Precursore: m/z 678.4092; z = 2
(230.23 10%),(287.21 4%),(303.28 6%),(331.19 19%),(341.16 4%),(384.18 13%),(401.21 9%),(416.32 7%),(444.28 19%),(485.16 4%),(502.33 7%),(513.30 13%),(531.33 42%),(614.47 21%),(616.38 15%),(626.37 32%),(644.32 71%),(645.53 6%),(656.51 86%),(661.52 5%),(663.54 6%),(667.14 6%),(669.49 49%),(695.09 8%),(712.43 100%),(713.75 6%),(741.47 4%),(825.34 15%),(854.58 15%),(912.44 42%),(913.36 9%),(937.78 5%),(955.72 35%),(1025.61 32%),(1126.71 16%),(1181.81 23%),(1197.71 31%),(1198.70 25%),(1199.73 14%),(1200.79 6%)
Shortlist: {"(tmt)-TLSIPITPER": 0.99}
Modifications: a TMT 6/10/11-plex tag on the N-terminus
Elemental formula: C58[13C]4H107N14[15N]O18
Monoisotopic mass: 1354.8023 Da
Error: +1.1 ppm
Intensity explained: 70%
Backbone bonds with an ion: 8 of 9
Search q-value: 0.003
From protein: Eukaryotic translation initiation factor 3 subunit A (EIF3A, Q14152)
Position in protein: 326-335
Taxon: Homo sapiens
Assigned peaks: y_2-17 287.21 | a_1 303.28 | b_1 331.19 | y_3-17 384.18 | y_3 401.21 | a_2 416.32 | b_2 444.28 | y_4-17 485.16 | y_4 502.33 | b_3-18 513.30 | b_3 531.33 | a_4 616.38 | b_4-18 626.37 | b_4 644.32 | p-18^2 669.49 | y_6 712.43 | b_5 741.47 | y_7 825.34 | b_6 854.58 | y_8 912.44 | y_8 isotope 913.36 | b_7 955.72 | y_9 1025.61 | b_9 1181.81

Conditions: Species: Homo sapiens. Conditions of this sample: material: cell line lysate. Proteolysis: trypsin. Instrument: Orbitrap Fusion (fragmentation by CID). Fragment m/z values are accurate only to about 0.5.